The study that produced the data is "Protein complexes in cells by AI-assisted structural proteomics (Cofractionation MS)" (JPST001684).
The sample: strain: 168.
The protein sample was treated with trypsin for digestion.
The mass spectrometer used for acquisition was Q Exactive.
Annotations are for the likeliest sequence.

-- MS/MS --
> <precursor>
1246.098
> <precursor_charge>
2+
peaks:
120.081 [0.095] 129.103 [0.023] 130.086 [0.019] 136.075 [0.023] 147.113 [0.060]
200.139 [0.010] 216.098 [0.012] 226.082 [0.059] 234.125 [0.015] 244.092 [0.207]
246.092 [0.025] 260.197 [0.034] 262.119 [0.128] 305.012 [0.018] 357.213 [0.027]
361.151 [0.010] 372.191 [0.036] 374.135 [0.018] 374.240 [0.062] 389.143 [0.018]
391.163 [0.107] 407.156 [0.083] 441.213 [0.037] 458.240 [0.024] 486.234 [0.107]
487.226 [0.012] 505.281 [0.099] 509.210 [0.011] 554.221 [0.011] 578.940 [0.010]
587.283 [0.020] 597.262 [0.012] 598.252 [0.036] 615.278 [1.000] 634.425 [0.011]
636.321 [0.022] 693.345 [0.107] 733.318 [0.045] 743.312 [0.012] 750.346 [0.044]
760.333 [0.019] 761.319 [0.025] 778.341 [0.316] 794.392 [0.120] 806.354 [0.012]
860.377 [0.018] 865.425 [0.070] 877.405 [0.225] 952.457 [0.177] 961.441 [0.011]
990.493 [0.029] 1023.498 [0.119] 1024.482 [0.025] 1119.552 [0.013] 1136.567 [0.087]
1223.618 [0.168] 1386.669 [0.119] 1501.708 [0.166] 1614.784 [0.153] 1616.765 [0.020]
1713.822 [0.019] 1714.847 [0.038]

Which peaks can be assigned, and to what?
b(5)+ = 615.278 | b(6)+ = 778.341 | b(7)+ = 877.405 | internal NE = 244.092 | y(9)+ = 952.457 | y(12)+ = 1223.618 | y(14)+ = 1501.708 | y(15)+ = 1614.784 | internal FN = 262.119 | y(7)+ = 794.392 | y(13)+ = 1386.669 | y(10)+ = 1023.498 | b(4)+ = 486.234 | internal FNE = 391.163 | y(6)+ = 693.345 | y(4)+ = 505.281 | imm F = 120.081 | y(11)+ = 1136.567 | internal NEY = 407.156 | y(8)+ = 865.425 | y(3)+ = 374.240 | y(1)+ = 147.113 | internal NE-H2O = 226.082 | a(6)+ = 750.346 | b(3)+ = 372.191 | b(5)-NH3+ = 598.252 | y(2)+ = 260.197 | b(8)+ = 990.493 | y(3)-NH3+ = 357.213 | internal MN = 246.092 | b(6)-NH3+ = 761.319 | a(4)+ = 458.240 | imm Y = 136.075 | y(1)-H2O+ = 129.103 | y(5)+ = 636.321 | a(5)+ = 587.283 | y(1)-NH3+ = 130.086 | b(6)-H2O+ = 760.333 | internal NEY-H2O = 389.143 | b(7)-NH3+ = 860.377 | internal FN-CO = 234.125 | y(11)-NH3+ = 1119.552 | b(5)-H2O+ = 597.262 | internal NE-CO = 216.098 | internal FNEY = 554.221 | internal ATGM = 361.151

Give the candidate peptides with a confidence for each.
#1 [-17.0265]-QLFNEYVIDYSLASATGMMNLK | 99%

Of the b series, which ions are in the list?
b3, b4, b5, b6, b7 and b8.

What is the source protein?
Gluconokinase (gntK, P12011), residues 164 to 185.

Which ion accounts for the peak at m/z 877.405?
The ion at m/z 877.405 is b(7)+, corresponding to the first 7 residues (QLFNEYV), charge 1+.